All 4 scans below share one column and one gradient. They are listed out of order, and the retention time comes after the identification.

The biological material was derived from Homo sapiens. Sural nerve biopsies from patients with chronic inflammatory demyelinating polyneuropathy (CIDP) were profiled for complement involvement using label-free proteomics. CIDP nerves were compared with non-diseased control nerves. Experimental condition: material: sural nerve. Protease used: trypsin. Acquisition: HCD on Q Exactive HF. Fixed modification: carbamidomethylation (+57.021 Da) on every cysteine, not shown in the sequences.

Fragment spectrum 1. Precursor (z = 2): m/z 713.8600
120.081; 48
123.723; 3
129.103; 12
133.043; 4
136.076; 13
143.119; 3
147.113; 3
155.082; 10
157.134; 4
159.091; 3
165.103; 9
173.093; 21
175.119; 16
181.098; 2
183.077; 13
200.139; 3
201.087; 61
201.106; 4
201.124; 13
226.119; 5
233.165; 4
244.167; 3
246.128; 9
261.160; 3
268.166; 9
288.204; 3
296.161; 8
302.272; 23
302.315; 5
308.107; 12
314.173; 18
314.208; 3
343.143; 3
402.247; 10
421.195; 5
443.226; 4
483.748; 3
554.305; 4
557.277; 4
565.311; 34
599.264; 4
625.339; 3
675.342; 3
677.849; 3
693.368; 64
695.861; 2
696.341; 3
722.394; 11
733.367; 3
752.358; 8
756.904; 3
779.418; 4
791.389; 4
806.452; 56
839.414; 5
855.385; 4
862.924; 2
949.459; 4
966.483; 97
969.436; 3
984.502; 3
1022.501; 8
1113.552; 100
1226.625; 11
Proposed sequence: EAIFCIQYNIR
Est. probability: 0.99
Peak identities: 1113.552 -> y8 | 966.483 -> y7 | 693.368 -> y5 | 201.087 -> b2 | 806.452 -> y6 | 120.081 -> imm. F | 565.311 -> y4 | 173.093 -> a2 | 314.173 -> b3 | 175.119 -> y1 | 136.076 -> imm. Y | 183.077 -> b2-H2O | 308.107 -> FC internal | 1226.625 -> y9 | 402.247 -> y3 | 296.161 -> b3-H2O | 443.226 -> b4-H2O | 949.459 -> y7-NH3 | 233.165 -> IF-CO internal | 133.043 -> imm. C(cam) | 557.277 -> y8++ | 483.748 -> y7++ | 288.204 -> y2 | 261.160 -> IF internal
Retention time: 64.0 min

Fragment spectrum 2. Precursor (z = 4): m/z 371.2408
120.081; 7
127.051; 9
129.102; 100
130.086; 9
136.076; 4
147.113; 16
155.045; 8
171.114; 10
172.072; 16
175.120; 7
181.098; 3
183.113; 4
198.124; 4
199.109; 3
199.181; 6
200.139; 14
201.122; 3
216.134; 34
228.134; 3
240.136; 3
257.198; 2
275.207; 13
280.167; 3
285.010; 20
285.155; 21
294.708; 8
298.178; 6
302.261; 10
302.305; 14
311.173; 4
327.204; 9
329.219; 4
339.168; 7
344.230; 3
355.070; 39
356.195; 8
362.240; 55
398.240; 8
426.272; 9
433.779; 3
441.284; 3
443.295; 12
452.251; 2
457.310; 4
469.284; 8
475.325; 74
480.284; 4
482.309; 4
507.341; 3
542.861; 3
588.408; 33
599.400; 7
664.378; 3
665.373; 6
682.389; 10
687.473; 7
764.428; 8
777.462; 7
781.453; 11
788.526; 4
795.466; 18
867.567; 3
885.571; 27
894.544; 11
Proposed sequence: LGNLAKPTVIISKK
Est. probability: 0.99
Peak identities: 129.102 -> y1-H2O | 475.325 -> y4 | 362.240 -> y3 | 216.134 -> SK internal | 588.408 -> y5 | 885.571 -> y8 | 285.155 -> b3 | 795.466 -> b8 | 147.113 -> y1 | 172.072 -> GN internal | 200.139 -> AK internal | 275.207 -> y2 | 443.295 -> y8++ | 894.544 -> b9 | 171.114 -> b2 | 426.272 -> KPTV internal | 130.086 -> y1-NH3 | 327.204 -> KPT internal | 469.284 -> b5 | 294.708 -> y5++ | 356.195 -> GNLA internal | 398.240 -> b4 | 599.400 -> y11++ | 687.473 -> y6 | 777.462 -> b8-H2O | 298.178 -> PTV internal | 183.113 -> TV-H2O internal | 329.219 -> ISK internal | 457.310 -> y4-H2O | 198.124 -> SK-H2O internal | 788.526 -> y7 | 228.134 -> NL internal | 280.167 -> PTV-H2O internal | 867.567 -> y8-H2O | 344.230 -> y3-H2O | 199.109 -> PT internal | 181.098 -> PT-H2O internal | 201.122 -> TV internal | 542.861 -> y10++ | 507.341 -> y9++ | 441.284 -> a5 | 257.198 -> y2-H2O | 452.251 -> b5-NH3
Retention time: 20.9 min

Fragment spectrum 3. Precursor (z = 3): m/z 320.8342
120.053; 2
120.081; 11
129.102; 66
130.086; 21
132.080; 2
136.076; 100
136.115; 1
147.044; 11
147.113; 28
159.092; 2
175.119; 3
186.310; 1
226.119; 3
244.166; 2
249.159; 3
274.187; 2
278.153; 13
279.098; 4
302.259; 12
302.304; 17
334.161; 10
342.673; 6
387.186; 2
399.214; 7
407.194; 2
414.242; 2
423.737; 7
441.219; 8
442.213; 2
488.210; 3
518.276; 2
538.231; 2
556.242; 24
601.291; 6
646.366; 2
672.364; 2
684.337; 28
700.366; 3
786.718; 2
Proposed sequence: YIKDYMK
Est. probability: 0.99
Peak identities: 136.076 -> imm. Y | 129.102 -> y1-H2O | 147.113 -> y1 | 684.337 -> y5 | 556.242 -> y4 | 130.086 -> y1-NH3 | 278.153 -> y2 | 334.161 -> y5-NH3++ | 441.219 -> y3 | 399.214 -> y6++ | 342.673 -> y5++ | 279.098 -> DY internal | 249.159 -> a2 | 538.231 -> y4-H2O | 407.194 -> KDY internal
Retention time: 9.1 min

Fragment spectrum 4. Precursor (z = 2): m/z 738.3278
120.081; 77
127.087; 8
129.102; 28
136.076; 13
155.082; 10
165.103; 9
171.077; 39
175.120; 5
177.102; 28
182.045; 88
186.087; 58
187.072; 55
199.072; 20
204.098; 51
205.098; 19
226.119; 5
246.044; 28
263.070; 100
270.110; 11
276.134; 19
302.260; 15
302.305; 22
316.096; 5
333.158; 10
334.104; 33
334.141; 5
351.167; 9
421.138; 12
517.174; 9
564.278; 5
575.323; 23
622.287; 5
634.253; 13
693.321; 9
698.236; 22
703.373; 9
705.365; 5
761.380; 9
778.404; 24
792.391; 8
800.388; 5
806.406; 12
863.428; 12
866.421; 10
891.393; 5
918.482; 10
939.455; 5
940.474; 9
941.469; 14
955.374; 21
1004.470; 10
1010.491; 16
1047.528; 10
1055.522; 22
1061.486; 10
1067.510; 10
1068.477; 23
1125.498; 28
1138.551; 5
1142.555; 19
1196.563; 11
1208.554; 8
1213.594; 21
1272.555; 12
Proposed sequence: DM[Oxidation]ASNYKELGFQG
Est. probability: 0.99
Peak identities: 263.070 -> b2 | 120.081 -> imm. F | 186.087 -> y2-H2O | 187.072 -> y2-NH3 | 204.098 -> y2 | 334.104 -> b3 | 1125.498 -> b10 | 177.102 -> GF-CO internal | 778.404 -> y7 | 1068.477 -> b9 | 698.236 -> b6 | 1055.522 -> y9 | 1213.594 -> y11 | 955.374 -> b8 | 199.072 -> b2-CH4SO | 1142.555 -> y10 | 205.098 -> GF internal | 276.134 -> FQ internal | 941.469 -> y8 | 136.076 -> imm. Y | 421.138 -> b4 | 1272.555 -> b11 | 270.110 -> b3-CH4SO | 1196.563 -> y11-NH3 | 1061.486 -> b10-CH4SO | 1004.470 -> b9-CH4SO | 333.158 -> y3-H2O | 351.167 -> y3 | 517.174 -> b5-H2O | 761.380 -> y7-NH3 | 1208.554 -> b11-CH4SO | 334.141 -> y3-NH3 | 316.096 -> b3-H2O
Retention time: 40.8 min